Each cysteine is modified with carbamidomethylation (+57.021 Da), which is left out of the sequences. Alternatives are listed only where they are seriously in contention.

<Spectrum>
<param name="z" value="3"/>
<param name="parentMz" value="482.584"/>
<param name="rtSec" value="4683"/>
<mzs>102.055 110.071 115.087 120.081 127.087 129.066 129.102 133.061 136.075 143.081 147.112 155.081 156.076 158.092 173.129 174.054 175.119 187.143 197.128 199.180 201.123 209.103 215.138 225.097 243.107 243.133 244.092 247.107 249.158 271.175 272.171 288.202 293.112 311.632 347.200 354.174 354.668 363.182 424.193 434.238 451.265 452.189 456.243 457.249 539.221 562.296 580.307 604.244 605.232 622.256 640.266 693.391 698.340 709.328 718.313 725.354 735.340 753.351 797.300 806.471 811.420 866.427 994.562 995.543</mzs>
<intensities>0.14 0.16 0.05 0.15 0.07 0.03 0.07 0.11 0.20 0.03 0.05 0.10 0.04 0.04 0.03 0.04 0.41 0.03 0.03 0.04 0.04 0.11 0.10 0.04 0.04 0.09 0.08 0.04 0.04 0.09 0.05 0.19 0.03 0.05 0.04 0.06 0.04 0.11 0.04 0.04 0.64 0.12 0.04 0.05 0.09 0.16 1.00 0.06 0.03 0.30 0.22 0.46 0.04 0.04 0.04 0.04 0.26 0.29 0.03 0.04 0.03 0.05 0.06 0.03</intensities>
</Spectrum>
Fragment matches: 175.119 is y1 +R | 288.202 is y2 +L | 451.265 is y3 +Y | 580.307 is y4 +E | 693.391 is y5 +L | 347.200 is y5++ | 806.471 is y6 +L | 994.562 is y8 +ST | 244.092 is b2 +DQ | 452.189 is b4 +AH | 539.221 is b5 +S | 640.266 is b6 +T | 753.351 is b7 +L | 866.427 is b8 +L | 158.092 is y1-NH3 | 271.175 is y2-NH3 | 434.238 is y3-NH3 | 562.296 is y4-H2O | 622.256 is b6-H2O | 311.632 is b6-H2O++ | 735.340 is b7-H2O | 424.193 is a4 | 725.354 is a7 | 187.143 is TL-CO internal | 197.128 is TL-H2O internal | 209.103 is AH internal | 215.138 is TL internal | 225.097 is HS internal | 243.133 is LE internal | 293.112 is EY internal | 102.055 is imm. E | 110.071 is imm. H | 136.075 is imm. Y
Candidate: DQAHSTLLEYLR (firm)
PTMs: none
Calculated mass: 1444.7310 Da
Intensity explained: 78%
Bond coverage: 9 of 11
Residues the ladder does not order: D1-Q2, A3-H4

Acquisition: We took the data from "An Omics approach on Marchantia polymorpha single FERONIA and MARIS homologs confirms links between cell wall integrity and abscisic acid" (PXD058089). The sample was taken from Marchantia polymorpha. Conditions of this sample: run type: fraction series; material: thallus with rhizoids; pooled conditions: Tak-1, Tak-2, Mpfer-1, Mpmri-1; extract: strong cation exchange fractionation; fraction: SCX fraction 8. Digest: trypsin. Measured on Q Exactive Plus (HCD).